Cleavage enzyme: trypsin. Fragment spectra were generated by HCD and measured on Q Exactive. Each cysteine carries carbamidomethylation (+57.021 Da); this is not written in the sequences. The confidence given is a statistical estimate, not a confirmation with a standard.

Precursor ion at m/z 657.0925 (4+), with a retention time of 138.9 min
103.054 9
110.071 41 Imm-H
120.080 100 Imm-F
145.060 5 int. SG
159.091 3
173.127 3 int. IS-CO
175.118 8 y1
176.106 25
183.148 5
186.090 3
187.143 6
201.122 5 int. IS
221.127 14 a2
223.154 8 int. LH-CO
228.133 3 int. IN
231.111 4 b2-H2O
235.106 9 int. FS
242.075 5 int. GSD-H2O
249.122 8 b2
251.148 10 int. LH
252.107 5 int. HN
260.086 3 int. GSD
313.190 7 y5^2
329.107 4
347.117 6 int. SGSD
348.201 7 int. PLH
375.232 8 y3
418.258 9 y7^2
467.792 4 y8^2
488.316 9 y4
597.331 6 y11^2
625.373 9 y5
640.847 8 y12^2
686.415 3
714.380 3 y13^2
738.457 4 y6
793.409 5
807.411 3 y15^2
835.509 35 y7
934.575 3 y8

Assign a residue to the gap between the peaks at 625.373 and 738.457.
The two peaks differ by 113.084; this matches leucine or isoleucine (L/I), residue mass 113.084.

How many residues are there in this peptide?
It has 24 residues.

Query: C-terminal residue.
Arginine (R).

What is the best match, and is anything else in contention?
FTINLHNTAADFSGSDVPLHISIR
Confidence: 99%

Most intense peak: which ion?
m/z 120.080 corresponds to Imm-F, i.e. the immonium ion of phenylalanine.

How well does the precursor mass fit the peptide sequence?
By calculation the m/z is 657.0910, which means an error of +2.4 ppm.